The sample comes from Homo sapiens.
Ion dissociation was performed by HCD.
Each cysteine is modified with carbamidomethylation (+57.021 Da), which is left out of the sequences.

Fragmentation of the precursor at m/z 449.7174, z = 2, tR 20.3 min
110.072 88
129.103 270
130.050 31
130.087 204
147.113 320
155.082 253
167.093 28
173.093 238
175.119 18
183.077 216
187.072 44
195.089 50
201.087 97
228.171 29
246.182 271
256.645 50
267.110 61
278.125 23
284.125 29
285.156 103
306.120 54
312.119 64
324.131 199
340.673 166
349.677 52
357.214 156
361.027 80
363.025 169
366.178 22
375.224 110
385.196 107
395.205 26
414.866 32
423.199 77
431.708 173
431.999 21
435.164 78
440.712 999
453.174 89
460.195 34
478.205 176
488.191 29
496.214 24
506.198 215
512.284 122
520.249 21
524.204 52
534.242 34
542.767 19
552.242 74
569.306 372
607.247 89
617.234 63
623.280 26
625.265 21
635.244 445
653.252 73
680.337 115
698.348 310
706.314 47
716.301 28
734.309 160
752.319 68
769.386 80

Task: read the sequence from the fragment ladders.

Precursor (2+) at m/z 449.7174: neutral mass 897.420 Da.

y ladder, starting at 19.018 for water plus a proton, read from the C-terminus:
y1 147.113: +128.095 = K
y2 246.182: +99.069 = V
y3 375.224: +129.042 = E
y4 512.284: +137.060 = H
y5 569.306: +57.022 = G
y6 698.348: +129.042 = E
y7 769.386: +71.038 = A
Last y ion to whole peptide (MH+): 129.04 = E

Take a proton (1.007) as the start and read the b series from the N-terminus:
b2 201.087: +200.080 = a gap that fits A + E (order open)
b ion 653.252: +452.165 = an unassigned stretch
b ion 752.319: +99.067 = V
Interval from the last b ion to the full peptide (MH+ less H2O): 128.10 = K

It matches EAEGHEVK, which is 897.419 Da by calculation.

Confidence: near certain
What each peak is: 110.072 is immonium H, 129.103 is y1-H2O, 130.087 is y1-NH3, 147.113 is y1, 167.093 is int. GH-CO, 173.093 is a2, 183.077 is b2-H2O, 187.072 is int. EG, 195.089 is int. GH, 201.087 is b2, 228.171 is y2-H2O, 246.182 is y2, 256.645 is y4²⁺, 267.110 is int. HE, 285.156 is y5²⁺, 306.120 is int. EGH-H2O, 312.119 is b3-H2O, 324.131 is int. EGH, 340.673 is y6-H2O²⁺, 349.677 is y6²⁺, 357.214 is y3-H2O, 366.178 is int. HEV, 375.224 is y3, 385.196 is y7²⁺, 423.199 is int. GHEV, 440.712 is parent-H2O²⁺, 453.174 is int. EGHE, 506.198 is b5-H2O, 512.284 is y4, 569.306 is y5, 635.244 is b6-H2O, 653.252 is b6, 680.337 is y6-H2O, 698.348 is y6, 734.309 is b7-H2O, 752.319 is b7, 769.386 is y7